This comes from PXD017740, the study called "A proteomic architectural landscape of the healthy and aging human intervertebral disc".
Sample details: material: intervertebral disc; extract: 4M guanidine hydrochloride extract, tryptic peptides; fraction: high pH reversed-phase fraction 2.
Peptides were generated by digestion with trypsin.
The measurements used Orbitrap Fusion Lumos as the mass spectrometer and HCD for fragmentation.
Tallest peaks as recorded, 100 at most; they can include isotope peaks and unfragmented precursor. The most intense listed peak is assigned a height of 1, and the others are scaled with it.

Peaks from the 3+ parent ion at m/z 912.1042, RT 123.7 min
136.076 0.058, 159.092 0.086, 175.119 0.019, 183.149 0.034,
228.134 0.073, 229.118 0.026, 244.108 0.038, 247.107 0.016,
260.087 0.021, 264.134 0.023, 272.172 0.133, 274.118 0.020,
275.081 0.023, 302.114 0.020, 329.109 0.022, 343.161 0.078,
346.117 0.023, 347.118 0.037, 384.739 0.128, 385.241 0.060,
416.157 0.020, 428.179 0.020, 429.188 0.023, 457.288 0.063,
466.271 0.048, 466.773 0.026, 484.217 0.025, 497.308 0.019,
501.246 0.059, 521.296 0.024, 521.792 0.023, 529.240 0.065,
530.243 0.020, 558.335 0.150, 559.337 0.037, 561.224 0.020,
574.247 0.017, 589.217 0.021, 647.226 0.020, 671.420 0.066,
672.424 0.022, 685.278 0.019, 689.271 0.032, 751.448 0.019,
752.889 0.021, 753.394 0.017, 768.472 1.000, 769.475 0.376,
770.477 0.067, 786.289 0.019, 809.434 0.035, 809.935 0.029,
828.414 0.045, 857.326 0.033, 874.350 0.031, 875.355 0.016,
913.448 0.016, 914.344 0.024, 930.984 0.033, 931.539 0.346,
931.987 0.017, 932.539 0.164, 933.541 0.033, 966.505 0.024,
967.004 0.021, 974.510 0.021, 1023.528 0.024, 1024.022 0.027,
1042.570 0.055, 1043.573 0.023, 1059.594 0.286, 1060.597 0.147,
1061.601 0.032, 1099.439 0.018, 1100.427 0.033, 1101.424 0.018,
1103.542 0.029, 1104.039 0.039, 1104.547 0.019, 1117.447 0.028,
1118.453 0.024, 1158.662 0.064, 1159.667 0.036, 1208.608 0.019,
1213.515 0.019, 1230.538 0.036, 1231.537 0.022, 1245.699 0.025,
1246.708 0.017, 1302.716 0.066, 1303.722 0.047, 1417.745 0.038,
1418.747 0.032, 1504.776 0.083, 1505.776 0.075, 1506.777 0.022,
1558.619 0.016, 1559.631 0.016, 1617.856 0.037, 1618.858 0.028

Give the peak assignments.
mz,ion
175.119,y_1
272.172,y_2
457.288,y_3
558.335,y_4
671.420,y_5
768.472,y_6
384.739,y_6(2+)
931.539,y_7
466.271,y_7(2+)
1059.594,y_8
1158.662,y_9
1245.699,y_10
1302.716,y_11
1417.745,y_12
1504.776,y_13
752.889,y_13(2+)
1617.856,y_14
809.434,y_14(2+)
930.984,y_16(2+)
966.505,y_17(2+)
1023.528,y_18(2+)
1103.542,y_19(2+)
228.134,b_3
343.161,b_4
529.240,b_5
689.271,b_6
874.350,b_8
1117.447,b_10
1230.538,b_11
751.448,y_6-NH3
1042.570,y_8-NH3
521.296,y_8-H2O(2+)
786.289,b_7-NH3
857.326,b_8-NH3
914.344,b_9-NH3
1099.439,b_10-H2O
1100.427,b_10-NH3
1213.515,b_11-NH3
501.246,a_5
229.118,int. LD
244.108,int. GW
260.087,int. SDG
274.118,int. DW-CO
275.081,int. C(+57.02)N
302.114,int. DW
346.117,int. C(+57.02)NA
347.118,int. WC(+57.02)
429.188,int. NAGW
497.308,int. PITK(+57.02)
136.076,imm Y
159.092,imm W
385.241,y_6(2+) isotope
466.773,y_7(2+) isotope
530.243,b_5 isotope
559.337,y_4 isotope
672.424,y_5 isotope
753.394,y_13(2+) isotope
769.475,y_6 isotope
770.477,y_6 2nd isotope
809.935,y_14(2+) isotope
875.355,b_8 isotope
932.539,y_7 isotope
933.541,y_7 2nd isotope
967.004,y_17(2+) isotope
1024.022,y_18(2+) isotope
1043.573,y_8-NH3 isotope
1060.597,y_8 isotope
1061.601,y_8 2nd isotope
1101.424,b_10-NH3 isotope
1104.039,y_19(2+) isotope
1104.547,y_19(2+) 2nd isotope
1118.453,b_10 isotope
1159.667,y_9 isotope
1231.537,b_11 isotope
1246.708,y_10 isotope
1303.722,y_11 isotope
1418.747,y_12 isotope
1505.776,y_13 isotope
1506.777,y_13 2nd isotope
1618.858,y_14 isotope

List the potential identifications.
GGLDWC(+57.02)NAGWLSDGSVQYPITK(+57.02)PR
Confidence: high, 90%

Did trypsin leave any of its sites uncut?
No missed sites.